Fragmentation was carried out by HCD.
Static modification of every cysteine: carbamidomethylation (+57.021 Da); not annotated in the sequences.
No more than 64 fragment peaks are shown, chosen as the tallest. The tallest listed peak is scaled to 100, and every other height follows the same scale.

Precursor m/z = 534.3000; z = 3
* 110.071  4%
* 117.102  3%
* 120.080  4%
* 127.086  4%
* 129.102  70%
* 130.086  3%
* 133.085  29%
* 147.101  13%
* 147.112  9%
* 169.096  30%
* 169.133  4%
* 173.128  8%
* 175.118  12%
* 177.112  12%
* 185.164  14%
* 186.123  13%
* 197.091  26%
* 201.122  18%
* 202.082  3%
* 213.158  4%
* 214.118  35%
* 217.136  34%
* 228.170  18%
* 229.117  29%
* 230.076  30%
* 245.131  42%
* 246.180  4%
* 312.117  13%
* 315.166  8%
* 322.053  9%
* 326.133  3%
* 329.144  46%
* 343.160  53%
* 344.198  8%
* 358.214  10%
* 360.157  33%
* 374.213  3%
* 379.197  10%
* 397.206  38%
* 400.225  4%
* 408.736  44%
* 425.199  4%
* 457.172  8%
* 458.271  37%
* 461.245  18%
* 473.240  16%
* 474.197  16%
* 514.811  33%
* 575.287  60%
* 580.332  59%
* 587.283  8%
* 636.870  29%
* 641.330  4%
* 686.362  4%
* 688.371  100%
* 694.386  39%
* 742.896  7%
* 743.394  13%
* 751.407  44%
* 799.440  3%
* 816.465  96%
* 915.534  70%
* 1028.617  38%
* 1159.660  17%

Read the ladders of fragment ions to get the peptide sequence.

The neutral mass is 1599.878 Da for the 3+ precursor at m/z 534.3000.

y series | from C-terminus | start H2O + H+ (19.018):
y1 175.118: +156.100 = R
y3 374.213: +199.095 = tentatively A + Q, order unknown
y4 461.245: +87.032 = S
y5 575.287: +114.042 = N
y6 688.371: +113.084 = L/I
y7 816.465: +128.094 = K
y8 915.534: +99.069 = V
y9 1028.617: +113.083 = L/I
y10 1159.660: +131.043 = M
MH+ exceeds the last y ion by 441.23, corresponding to an unresolved gap

Take a proton (1.007) as the start and read the b series from the N-terminus:
b2 214.118: +213.111 = tentatively G + R, or N + V, order unknown
b3 329.144: +115.026 = D

Joining the ladders at b 329.144 and y 1159.660: 113.09 = L/I

From these steps alone: [213.111 Da]DLMLVKLNS[199.095 Da]R. Each L may be isoleucine.

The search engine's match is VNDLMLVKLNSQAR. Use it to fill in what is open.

VN weighs 213.111, for the gap of 213.111.
QA weighs 199.096, for the gap of 199.095.
Peptide mass: 1599.877 Da (calculated).

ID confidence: 99%
Annotated peaks: 175.12 y1+; 185.16 LV-CO internal; 186.12 a2+; 197.09 b2-NH3+; 201.12 DL-CO internal; 202.08 NS internal; 213.16 LV internal; 214.12 b2+; 217.14 LM-CO internal; 228.17 VK internal; 229.12 DL internal; 230.08 ND internal; 245.13 LM internal; 312.12 b3-NH3+; 315.17 LNS internal; 329.14 b3+; 343.16 NDL internal; 344.20 MLV internal; 358.21 LML internal; 360.16 DLM internal; 374.21 y3+; 400.23 y7-NH3++; 408.74 y7++; 425.20 b4-NH3+; 458.27 y8++; 461.25 y4+; 473.24 DLML internal; 474.20 NDLM internal; 514.81 y9++; 575.29 y5+; 580.33 y10++; 636.87 y11++; 688.37 y6+; 694.39 y12++; 742.90 y13-NH3++; 751.41 y13++; 799.44 y7-NH3+; 816.47 y7+; 915.53 y8+; 1028.62 y9+; 1159.66 y10+